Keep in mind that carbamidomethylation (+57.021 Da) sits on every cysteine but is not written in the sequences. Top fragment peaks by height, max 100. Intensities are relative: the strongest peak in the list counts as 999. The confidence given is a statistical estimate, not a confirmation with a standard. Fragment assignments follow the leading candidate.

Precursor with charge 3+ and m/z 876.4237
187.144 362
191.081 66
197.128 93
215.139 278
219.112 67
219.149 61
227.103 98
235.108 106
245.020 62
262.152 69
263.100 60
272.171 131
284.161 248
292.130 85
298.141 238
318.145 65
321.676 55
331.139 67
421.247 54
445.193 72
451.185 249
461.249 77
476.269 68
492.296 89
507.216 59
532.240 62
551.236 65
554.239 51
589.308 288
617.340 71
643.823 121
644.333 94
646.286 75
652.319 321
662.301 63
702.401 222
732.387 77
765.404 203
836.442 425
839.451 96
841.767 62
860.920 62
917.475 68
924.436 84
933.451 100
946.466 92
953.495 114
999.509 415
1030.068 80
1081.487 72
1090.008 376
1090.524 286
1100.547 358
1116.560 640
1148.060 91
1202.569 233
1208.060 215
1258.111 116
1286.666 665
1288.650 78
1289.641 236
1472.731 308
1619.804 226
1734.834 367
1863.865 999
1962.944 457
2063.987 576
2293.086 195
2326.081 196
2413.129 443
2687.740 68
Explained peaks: y2 +SR at 262.152; y4 +QA at 461.249; y5 +Q at 589.308; y6 +I at 702.401; y7 +H at 839.451; y8 +N at 953.495; y9 +Y at 1116.560; y11 +GI at 1286.666; y11++ at 643.823; y12 +W at 1472.731; y13 +F at 1619.804; y14 +D at 1734.834; y15 +E at 1863.865; y16 +V at 1962.944; y17 +T at 2063.987; y18++ +D at 1090.008; y19 +F at 2326.081; y20 +S at 2413.129; b2 +IT at 215.139; b19++ at 1148.060; y18-NH3++ at 1081.487; b2-H2O at 197.128; b3-H2O at 284.161; a2 at 187.144; SF internal at 235.108; DTVE internal at 445.193; TSFD internal at 451.185
Likeliest peptide: ITSFDTVEDFWGIYNHIQQASR, probability 99%
Chemical formula: C119H171N31O37; Monoisotopic mass: 2626.2452 Da; Explained intensity: 58%; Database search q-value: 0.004; From protein: EIF-4F 25 kDa subunit (NEMVEDRAFT_v1g196099, A7REQ6); Position in protein: 29-50; Organism: Nematostella vectensis; Order not shown by the fragments: I1-T2, G12-I13, S21-R22

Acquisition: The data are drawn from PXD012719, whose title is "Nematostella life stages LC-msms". The sample under study is from Nematostella vectensis. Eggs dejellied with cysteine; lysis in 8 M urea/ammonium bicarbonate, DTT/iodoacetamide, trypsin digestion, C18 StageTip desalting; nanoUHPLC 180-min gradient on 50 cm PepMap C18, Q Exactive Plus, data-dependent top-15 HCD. For digestion, trypsin was used. Note that fragments of known charge are reported as if singly charged.